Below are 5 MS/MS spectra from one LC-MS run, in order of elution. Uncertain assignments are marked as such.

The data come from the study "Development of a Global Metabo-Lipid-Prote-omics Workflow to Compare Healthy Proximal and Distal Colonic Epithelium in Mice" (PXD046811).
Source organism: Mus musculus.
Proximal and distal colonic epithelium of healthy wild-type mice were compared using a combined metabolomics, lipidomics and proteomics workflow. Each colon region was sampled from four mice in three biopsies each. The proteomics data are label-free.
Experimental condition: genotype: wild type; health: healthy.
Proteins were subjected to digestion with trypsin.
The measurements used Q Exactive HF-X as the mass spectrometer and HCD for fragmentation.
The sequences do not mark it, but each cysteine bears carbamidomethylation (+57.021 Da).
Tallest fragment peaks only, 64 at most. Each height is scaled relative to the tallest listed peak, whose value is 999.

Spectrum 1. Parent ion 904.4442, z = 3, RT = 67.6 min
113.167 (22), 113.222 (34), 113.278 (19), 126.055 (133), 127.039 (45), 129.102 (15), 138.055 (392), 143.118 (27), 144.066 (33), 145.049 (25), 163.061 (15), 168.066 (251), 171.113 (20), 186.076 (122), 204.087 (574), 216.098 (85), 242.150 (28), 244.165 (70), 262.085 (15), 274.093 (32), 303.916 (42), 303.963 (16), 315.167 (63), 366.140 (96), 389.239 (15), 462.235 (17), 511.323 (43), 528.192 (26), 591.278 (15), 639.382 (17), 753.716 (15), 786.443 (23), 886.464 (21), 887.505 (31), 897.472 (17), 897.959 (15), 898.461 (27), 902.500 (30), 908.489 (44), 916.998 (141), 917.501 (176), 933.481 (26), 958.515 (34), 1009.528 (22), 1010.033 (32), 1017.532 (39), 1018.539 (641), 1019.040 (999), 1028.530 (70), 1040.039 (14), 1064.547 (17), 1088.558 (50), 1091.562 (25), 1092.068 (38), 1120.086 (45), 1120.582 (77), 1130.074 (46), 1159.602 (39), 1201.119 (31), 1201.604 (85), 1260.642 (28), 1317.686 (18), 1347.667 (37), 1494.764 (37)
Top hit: AVAYGEKN[+876.3223]LTFQGPLPK with an M+2 precursor (90%)
Modified residues: an N-glycan of composition HexNAc2Hex2Fuc1 on N8 | Monoisotopic mass: 2708.3055 Da | Bond coverage: 8 of 16 | Residues whose order the peaks leave open: A1-V2, Y4-G5, K7-L9, T10-F11, G13-L15, P16-K17
Assignments: 1019.040 = Y1^2 iso1 | 1018.539 = Y1^2 | 204.087 = HexNAc oxonium | 138.055 = HexNAc fragment oxonium | 168.066 = HexNAc-2H2O oxonium | 917.501 = Y0^2 iso1 | 916.998 = Y0^2 | 186.076 = HexNAc-H2O oxonium | 366.140 = HexHexNAc oxonium | 1120.582 = Y2^2 iso1 | 244.165 = y2 | 315.167 = internal GEK | 1120.086 = Y2^2 | 511.323 = y5 | 1092.068 = Y1+Fuc^2 iso1 | 144.066 = HexNAc fragment oxonium | 887.505 = y8 | 242.150 = b3 | 143.118 = a2 | 528.192 = Hex2HexNAc oxonium | 1091.562 = Y1+Fuc^2 | 171.113 = b2 | 462.235 = b5 | 639.382 = y6 | 591.278 = b6 | 129.102 = y1-18

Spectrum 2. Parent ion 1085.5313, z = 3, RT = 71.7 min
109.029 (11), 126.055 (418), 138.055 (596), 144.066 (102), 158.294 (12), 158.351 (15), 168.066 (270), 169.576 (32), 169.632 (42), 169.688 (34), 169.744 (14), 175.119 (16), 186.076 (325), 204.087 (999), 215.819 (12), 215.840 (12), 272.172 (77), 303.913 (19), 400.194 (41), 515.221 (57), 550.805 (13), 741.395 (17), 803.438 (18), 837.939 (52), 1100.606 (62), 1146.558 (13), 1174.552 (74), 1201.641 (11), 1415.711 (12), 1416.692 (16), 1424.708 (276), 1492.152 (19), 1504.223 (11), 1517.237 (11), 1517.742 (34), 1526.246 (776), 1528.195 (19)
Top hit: no peptide assigned

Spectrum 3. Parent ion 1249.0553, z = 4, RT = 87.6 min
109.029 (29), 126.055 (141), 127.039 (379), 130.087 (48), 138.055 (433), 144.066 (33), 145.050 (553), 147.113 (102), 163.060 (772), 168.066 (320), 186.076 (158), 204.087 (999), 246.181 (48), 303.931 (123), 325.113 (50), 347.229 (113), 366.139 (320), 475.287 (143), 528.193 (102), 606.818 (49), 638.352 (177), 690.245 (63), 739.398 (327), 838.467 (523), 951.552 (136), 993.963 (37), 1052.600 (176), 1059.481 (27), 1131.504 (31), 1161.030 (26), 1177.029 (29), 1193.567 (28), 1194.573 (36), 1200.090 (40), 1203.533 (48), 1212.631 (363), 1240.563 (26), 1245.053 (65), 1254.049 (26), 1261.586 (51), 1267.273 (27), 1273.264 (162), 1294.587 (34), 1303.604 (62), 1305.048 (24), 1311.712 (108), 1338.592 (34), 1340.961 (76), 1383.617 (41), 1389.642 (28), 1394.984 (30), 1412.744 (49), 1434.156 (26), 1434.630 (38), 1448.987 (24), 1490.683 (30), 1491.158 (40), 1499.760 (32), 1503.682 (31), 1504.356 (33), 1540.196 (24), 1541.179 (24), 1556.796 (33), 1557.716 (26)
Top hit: RKDIN[+1378.4757]STAQNVMFYDMGSGSTVCTIVTYQTVK (90%)
Modified residues: an N-glycan of composition HexNAc2Hex6 on N5 | Monoisotopic mass: 4992.1972 Da | Bond coverage: 12 of 31 | Residues whose order the peaks leave open: R1-S18, G19-S20, T21-V22
Assignments: 204.087 = HexNAc oxonium | 838.467 = y7 | 138.055 = HexNAc fragment oxonium | 1212.631 = y10 | 739.398 = y6 | 168.066 = HexNAc-2H2O oxonium | 366.139 = HexHexNAc oxonium | 638.352 = y5 | 1052.600 = y9 | 1273.264 = Y1^3 | 186.076 = HexNAc-H2O oxonium | 475.287 = y4 | 951.552 = y8 | 347.229 = y3 | 147.113 = y1 | 528.193 = Hex2HexNAc oxonium | 1340.961 = Y2^3 | 1412.744 = y12 | 606.818 = y10^2 | 130.087 = y1-17 | 246.181 = y2 | 1556.796 = y14 | 144.066 = HexNAc fragment oxonium | 1394.984 = Y3^3

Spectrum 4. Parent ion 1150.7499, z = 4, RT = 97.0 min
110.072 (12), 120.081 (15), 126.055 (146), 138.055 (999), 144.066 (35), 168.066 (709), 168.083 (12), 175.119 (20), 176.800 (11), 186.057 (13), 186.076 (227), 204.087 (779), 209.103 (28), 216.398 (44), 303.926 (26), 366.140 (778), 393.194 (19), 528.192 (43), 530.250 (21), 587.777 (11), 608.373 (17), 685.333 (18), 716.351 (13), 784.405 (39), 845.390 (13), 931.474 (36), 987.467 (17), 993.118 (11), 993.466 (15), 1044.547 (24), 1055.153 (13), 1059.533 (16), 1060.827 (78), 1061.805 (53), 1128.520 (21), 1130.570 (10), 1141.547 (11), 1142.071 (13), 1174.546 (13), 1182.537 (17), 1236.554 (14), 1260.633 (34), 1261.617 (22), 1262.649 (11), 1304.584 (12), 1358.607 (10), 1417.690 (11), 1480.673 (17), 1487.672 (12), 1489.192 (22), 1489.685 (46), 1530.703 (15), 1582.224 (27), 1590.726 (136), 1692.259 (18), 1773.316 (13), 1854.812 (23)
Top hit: HAELSFVFLTDGVTGN[+1622.5816]DSLEESVHSMR (90%)
Modified residues: an N-glycan of composition HexNAc4Hex5 on N16 | Monoisotopic mass: 4598.9740 Da | Bond coverage: 12 of 26 | Residues whose order the peaks leave open: H1-A2, E3-F6, T10-D11, G12-D17, S18-E20, S22-V23, S25-M26
Assignments: 138.055 = HexNAc fragment oxonium | 204.087 = HexNAc oxonium | 366.140 = HexHexNAc oxonium | 168.066 = HexNAc-2H2O oxonium | 186.076 = HexNAc-H2O oxonium | 1590.726 = Y1^2 | 1060.827 = Y1^3 | 1489.685 = Y0^2 iso1 | 528.192 = Hex2HexNAc oxonium | 784.405 = b7 | 931.474 = b8 | 144.066 = HexNAc fragment oxonium | 1260.633 = b11 | 209.103 = b2 | 1044.547 = b9 | 1489.192 = Y0^2 | 530.250 = y4 | 1128.520 = Y2^3 | 175.119 = y1 | 393.194 = y3 | 1692.259 = Y2^2 | 685.333 = b6 | 1182.537 = Y3^3 | 993.466 = b19-18^2 | 120.081 = imm(F) | 1236.554 = Y4^3 | 845.390 = y7 | 1174.546 = y10 | 1773.316 = Y3^2 | 716.351 = y6 | 110.072 = imm(H) | 993.118 = Y0^3 | 587.777 = y10^2

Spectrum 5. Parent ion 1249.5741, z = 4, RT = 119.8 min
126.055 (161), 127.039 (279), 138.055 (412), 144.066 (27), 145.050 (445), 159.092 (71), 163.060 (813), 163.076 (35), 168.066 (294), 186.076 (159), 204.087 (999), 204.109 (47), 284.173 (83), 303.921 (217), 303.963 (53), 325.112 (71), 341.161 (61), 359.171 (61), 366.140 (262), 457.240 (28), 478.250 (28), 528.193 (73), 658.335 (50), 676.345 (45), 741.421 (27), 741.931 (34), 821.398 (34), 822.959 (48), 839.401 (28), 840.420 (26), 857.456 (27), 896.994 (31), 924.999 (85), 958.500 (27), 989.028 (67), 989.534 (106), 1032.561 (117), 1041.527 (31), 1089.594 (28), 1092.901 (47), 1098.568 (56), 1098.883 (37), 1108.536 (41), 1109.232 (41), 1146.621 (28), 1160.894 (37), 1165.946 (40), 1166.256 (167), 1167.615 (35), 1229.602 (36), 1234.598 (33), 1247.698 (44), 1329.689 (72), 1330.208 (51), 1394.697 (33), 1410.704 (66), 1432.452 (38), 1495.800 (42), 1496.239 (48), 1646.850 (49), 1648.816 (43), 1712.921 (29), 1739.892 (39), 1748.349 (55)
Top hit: ATWFGLYYN[+1702.5813]LSGAGFYPHPIGLELLIDHK (90%)
Modified residues: an N-glycan of composition HexNAc2Hex8 on N9 | Monoisotopic mass: 4994.2570 Da | Bond coverage: 9 of 28 | Residues whose order the peaks leave open: A1-W3, F4-L6, Y8-L10, G12-A13, G14-F15, P17-D27, H28-K29
Assignments: 204.087 = HexNAc oxonium | 138.055 = HexNAc fragment oxonium | 168.066 = HexNAc-2H2O oxonium | 366.140 = HexHexNAc oxonium | 186.076 = HexNAc-H2O oxonium | 1032.561 = y19^2 | 989.534 = y18^2 iso1 | 924.999 = y16^2 | 284.173 = y2 | 528.193 = Hex2HexNAc oxonium | 159.092 = imm(W) | 989.028 = y18^2 | 359.171 = b3 | 341.161 = b3-18 | 658.335 = b6-18 | 1646.850 = Y0^2 | 822.959 = y14^2 | 1496.239 = b27-18^2 | 676.345 = b6 | 1165.946 = Y1^3 | 1229.602 = b10 | 821.398 = b7-18 | 839.401 = b7 | 144.066 = HexNAc fragment oxonium | 741.421 = y13^2